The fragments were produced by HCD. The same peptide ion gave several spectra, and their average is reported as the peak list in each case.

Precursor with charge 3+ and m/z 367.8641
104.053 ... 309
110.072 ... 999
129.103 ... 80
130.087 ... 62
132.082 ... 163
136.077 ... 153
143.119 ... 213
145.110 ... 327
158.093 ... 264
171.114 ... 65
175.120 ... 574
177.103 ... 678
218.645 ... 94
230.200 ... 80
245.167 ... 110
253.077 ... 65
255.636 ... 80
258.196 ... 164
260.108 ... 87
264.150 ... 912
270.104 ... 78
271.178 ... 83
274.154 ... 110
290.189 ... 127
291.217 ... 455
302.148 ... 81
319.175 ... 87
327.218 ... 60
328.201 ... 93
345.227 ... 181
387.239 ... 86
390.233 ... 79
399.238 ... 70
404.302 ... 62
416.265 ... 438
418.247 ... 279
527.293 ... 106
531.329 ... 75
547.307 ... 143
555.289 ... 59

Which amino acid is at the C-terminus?
Arginine, symbol R.

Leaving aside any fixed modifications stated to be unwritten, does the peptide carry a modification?
Yes, the peptide has an iTRAQ 4-plex tag on the N-terminus and carbamidomethylation on C2.

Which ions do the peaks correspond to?
y1 +R (175.120), y3 +GI (345.227), y4 +A (416.265), y5 +M (547.307), y5++ (274.154), b1 +[+144.1021]-L (258.196), b3 +C[+57.0215]H (555.289), y1-NH3 (158.093), y2-NH3 (271.178), y3-H2O (327.218), y3-NH3 (328.201), y4-NH3 (399.238), a1 (230.200), a2 (390.233), a3 (527.293), internal GI-CO (143.119), internal GI (171.114), internal MAG (260.108), Imm-M (104.053), Imm-H (110.072), whole tag (145.110)

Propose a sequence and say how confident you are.
[+144.1021]-LC[+57.0215]HMAGIR, firm, 99%

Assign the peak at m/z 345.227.
The ion y3 accounts for m/z 345.227: the last 3 residues (GIR), charge 1+.

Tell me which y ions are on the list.
y1, y3, y4 and y5.